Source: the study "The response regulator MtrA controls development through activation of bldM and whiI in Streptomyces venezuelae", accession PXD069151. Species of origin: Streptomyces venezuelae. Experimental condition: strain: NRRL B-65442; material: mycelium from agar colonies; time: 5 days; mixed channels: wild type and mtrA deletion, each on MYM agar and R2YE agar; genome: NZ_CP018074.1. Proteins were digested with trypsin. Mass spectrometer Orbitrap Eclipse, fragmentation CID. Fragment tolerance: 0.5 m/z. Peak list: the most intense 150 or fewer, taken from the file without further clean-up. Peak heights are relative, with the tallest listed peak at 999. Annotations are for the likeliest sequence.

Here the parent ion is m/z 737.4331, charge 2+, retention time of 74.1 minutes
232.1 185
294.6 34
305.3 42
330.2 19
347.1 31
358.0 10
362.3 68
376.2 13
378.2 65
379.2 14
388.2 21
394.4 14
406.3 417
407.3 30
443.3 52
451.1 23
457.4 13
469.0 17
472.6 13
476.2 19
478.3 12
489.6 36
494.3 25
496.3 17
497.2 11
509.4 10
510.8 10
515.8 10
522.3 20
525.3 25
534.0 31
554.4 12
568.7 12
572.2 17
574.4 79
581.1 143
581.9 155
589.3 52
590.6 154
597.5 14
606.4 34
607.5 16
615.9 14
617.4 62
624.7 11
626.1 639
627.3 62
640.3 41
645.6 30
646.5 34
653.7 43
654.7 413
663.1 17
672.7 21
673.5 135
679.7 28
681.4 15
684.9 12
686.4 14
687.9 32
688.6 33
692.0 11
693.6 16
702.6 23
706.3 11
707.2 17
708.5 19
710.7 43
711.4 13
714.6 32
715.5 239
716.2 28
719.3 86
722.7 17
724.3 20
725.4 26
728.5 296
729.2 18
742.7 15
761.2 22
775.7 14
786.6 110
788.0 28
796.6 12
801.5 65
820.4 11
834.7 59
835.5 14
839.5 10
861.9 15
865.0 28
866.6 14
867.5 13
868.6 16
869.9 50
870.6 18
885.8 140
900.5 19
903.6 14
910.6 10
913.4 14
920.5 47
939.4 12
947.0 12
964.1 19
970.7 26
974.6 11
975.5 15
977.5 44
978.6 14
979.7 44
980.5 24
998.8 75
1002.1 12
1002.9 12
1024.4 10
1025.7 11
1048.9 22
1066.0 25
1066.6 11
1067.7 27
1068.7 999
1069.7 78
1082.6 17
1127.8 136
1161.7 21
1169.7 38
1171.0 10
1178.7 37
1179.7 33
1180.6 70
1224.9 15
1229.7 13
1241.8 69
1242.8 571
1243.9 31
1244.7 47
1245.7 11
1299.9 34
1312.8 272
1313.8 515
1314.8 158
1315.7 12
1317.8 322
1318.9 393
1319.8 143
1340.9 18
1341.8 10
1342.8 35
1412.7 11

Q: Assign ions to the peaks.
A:
- y2, 232.1
- y3, 347.1
- y5, 589.3
- y7, 801.5
- y10, 1068.7
- b1, 406.3
- b3, 574.4
- b4, 673.5
- b5, 786.6
- b6, 885.8
- b7, 998.8
- b8, 1127.8
- b9, 1242.8
- b10, 1299.9
- precursor-H2O++, 728.5
- b1 13C, 407.3
- y10 13C, 1069.7
- b9 13C, 1243.9

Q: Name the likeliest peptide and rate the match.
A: (+304.21)-TPAVLVLEDGR (prob. 99%)

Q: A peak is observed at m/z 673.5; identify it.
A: The identity of the m/z 673.5 peak is b4: the first 4 residues (TPAV), charge 1+.

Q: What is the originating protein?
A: Carbamoyl phosphate synthase small chain (carA, A0A5P2AYJ3), residues 11 to 21.

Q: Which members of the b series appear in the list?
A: b1, b3, b4, b5, b6, b7, b8, b9 and b10.

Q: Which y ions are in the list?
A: y2, y3, y5, y7 and y10.